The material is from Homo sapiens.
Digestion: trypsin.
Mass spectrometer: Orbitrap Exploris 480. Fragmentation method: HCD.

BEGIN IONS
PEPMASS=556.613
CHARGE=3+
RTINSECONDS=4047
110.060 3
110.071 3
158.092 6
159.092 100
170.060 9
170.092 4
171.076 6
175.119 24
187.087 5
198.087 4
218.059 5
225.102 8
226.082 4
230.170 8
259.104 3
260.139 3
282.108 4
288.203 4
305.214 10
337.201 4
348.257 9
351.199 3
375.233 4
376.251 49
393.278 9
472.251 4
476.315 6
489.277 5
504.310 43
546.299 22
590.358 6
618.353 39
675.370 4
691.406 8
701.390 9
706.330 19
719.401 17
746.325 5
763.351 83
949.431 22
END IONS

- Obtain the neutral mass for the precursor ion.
  That works out to 1666.817 Da: (m/z − 1.00728) × 3.

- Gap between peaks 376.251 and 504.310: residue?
  The spacing of 128.059 matches glutamine (Q), whose residue mass is 128.059.

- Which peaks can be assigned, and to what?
  158.092 = y1-NH3, 159.092 = imm. W, 175.119 = y1, 218.059 = int. GC[Carbamidomethyl], 259.104 = int. GNS, 288.203 = y2, 305.214 = whole tag, 348.257 = a1, 375.233 = y3, 376.251 = b1, 472.251 = y4-NH3, 476.315 = a2, 489.277 = y4, 504.310 = b2, 546.299 = y5, 590.358 = a3, 618.353 = b3, 691.406 = a4, 701.390 = b4-H2O, 706.330 = y6, 719.401 = b4, 746.325 = y7-NH3, 763.351 = y7, 949.431 = y8

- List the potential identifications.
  {"[TMTpro]-AQNTWGC[Carbamidomethyl]GNSLR": 0.99}

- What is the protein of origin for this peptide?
  Prelamin-A/C (LMNA, P02545), residues 516 to 527.